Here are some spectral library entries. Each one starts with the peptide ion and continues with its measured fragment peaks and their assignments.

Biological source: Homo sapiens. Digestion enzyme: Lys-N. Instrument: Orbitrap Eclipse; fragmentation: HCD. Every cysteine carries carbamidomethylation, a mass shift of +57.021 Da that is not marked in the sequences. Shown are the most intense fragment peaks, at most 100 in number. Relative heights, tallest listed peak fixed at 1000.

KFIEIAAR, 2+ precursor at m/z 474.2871
[120.081, 176] = imm(F)
[120.091, 11]
[129.102, 956]
[130.049, 13]
[136.075, 22]
[143.118, 18]
[147.076, 11]
[147.112, 14]
[155.118, 14]
[157.110, 11] = y1-H2O
[158.093, 23] = y1-NH3
[159.077, 20]
[175.118, 119] = y1
[183.113, 17]
[183.149, 22]
[195.076, 11]
[197.165, 32]
[215.137, 13] = int. IE-CO
[217.135, 46]
[229.016, 32]
[229.046, 25]
[229.129, 34] = y2-NH3
[231.149, 118]
[233.164, 31] = int. FI-CO
[243.134, 36] = int. IE
[245.130, 19]
[246.156, 15] = y2
[248.175, 16] = a2
[258.160, 51] = b2-H2O
[259.143, 51] = b2-NH3
[261.160, 27] = int. FI
[276.170, 65] = b2
[277.170, 12]
[281.196, 18]
[299.209, 27]
[300.166, 34] = y3-NH3
[317.194, 65] = y3
[354.214, 18]
[356.218, 18] = int. IEI
[361.260, 30] = a3
[371.243, 42] = b3-H2O
[389.255, 31] = b3
[390.201, 45] = int. FIE
[391.219, 46]
[396.259, 31]
[413.248, 11] = y4-NH3
[430.276, 189] = y4
[430.345, 14]
[439.745, 139]
[461.242, 16]
[465.276, 16] = prec-H2O 2+
[465.773, 73] = prec-NH3 2+
[515.340, 18]
[518.297, 13] = b4
[541.308, 37] = y5-H2O
[542.299, 19]
[543.331, 108]
[559.319, 447] = y5
[588.577, 17]
[594.313, 14]
[594.807, 13]
[597.343, 24]
[654.386, 12] = y6-H2O
[655.377, 20] = y6-NH3
[672.402, 996] = y6
[684.373, 47]
[706.384, 18]
[763.415, 18]
[781.429, 235]
[801.469, 15]
[802.456, 17]
[819.470, 1000] = y7
[829.451, 67]
[832.452, 28]
[878.484, 89]
Confidence: confident

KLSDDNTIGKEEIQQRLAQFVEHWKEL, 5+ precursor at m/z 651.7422
[120.081, 447] = imm(F)
[129.102, 1000]
[132.102, 114] = y1
[159.092, 79] = imm(W)
[186.124, 116]
[197.165, 87]
[229.041, 95]
[243.134, 113] = y2-H2O
[315.180, 71]
[389.237, 91] = y3
[575.321, 128] = y4
[593.070, 76]
[602.184, 92]
[639.329, 86]
[642.363, 67] = y15 3+
[648.338, 291] = prec-NH3 5+
[648.536, 285] = prec-NH3 5+ M+1
[648.735, 358] = prec-NH3 5+ M+2
[648.940, 77] = prec-NH3 5+ M+3
[669.340, 81]
[670.148, 155]
[670.354, 130]
[670.548, 151]
[671.103, 93]
[675.335, 75]
[680.695, 68] = b18 3+
[683.844, 67]
[685.222, 87]
[693.159, 94]
[693.354, 113]
[703.372, 71]
[712.374, 230] = y5
[713.369, 91] = b13-H2O 2+
[719.365, 238]
[719.563, 185]
[719.765, 218]
[719.962, 91]
[723.374, 179] = b19 3+
[728.379, 103] = y17 3+
[739.379, 84]
[739.573, 263]
[739.772, 168]
[739.974, 206]
[740.175, 153]
[745.380, 70]
[746.384, 141]
[746.730, 97]
[749.633, 86]
[750.148, 110]
[750.582, 67]
[753.383, 98]
[753.577, 77]
[753.770, 82]
[754.129, 175]
[754.377, 342]
[754.630, 185]
[756.355, 118] = b7-H2O
[756.782, 141]
[756.982, 410]
[757.181, 513]
[757.375, 447]
[757.578, 200]
[763.407, 74]
[764.394, 69]
[771.190, 109]
[771.394, 272]
[771.587, 119]
[774.371, 250] = b7
[777.394, 93] = b14-H2O 2+
[781.909, 82]
[782.150, 139]
[782.392, 165]
[782.654, 233]
[784.411, 117]
[786.405, 148] = b14 2+
[790.087, 257] = y19 3+
[791.391, 83]
[828.119, 96]
[841.421, 136] = y6
[887.450, 82] = b8
[888.453, 95]
[894.448, 70]
[897.475, 78] = y14-H2O 2+
[897.971, 154] = y14-NH3 2+
[898.941, 78]
[899.459, 67] = y22 3+
[906.473, 112] = y14 2+
[934.447, 67]
[934.945, 149]
[962.488, 72]
[964.009, 72]
[964.485, 67]
[976.499, 98] = b17-NH3 2+
[990.994, 78]
[1005.192, 75] = y25 3+
[1005.510, 204]
[1027.544, 82] = y16 2+
[1084.573, 103] = b19 2+
[1087.550, 72] = y8
[1092.068, 122] = y17 2+
Confidence: confident